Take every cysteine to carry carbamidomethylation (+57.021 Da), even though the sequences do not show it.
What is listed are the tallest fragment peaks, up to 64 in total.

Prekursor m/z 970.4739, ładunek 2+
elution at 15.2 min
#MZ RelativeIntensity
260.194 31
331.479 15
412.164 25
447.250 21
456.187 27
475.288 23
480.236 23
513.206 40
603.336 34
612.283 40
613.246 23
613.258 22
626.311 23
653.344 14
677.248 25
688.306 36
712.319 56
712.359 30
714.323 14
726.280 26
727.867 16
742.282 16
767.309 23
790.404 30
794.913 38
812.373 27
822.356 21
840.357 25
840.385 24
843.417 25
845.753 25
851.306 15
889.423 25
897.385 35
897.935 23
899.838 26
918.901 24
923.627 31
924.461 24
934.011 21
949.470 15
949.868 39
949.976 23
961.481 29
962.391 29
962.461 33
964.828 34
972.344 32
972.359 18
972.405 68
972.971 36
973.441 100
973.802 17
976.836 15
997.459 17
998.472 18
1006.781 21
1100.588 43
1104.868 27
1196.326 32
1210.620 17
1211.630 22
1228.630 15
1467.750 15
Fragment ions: 260.194 [y2]; 475.288 [y4]; 603.336 [y5]; 1100.588 [y10]; 1228.630 [y11]; 613.258 [b6]; 712.319 [b7]; 840.385 [b8]; 1210.620 [y11-H2O]; 1211.630 [y11-NH3]; 1467.750 [y14-H2O]; 822.356 [b8-H2O]; 961.481 [prec-H2O++]
Assignment: TSEHGTVQPGETIQSQIK
P(correct): 0.65
Also possible: another sequence or form 0.35
Measured neutral mass: 1938.933 Da

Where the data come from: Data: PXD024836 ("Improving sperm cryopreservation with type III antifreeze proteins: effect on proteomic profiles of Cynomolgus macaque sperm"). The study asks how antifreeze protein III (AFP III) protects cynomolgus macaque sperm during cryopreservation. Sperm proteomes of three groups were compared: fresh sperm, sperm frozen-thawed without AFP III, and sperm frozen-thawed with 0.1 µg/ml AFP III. For digestion, trypsin was used. Data acquired on timsTOF Pro.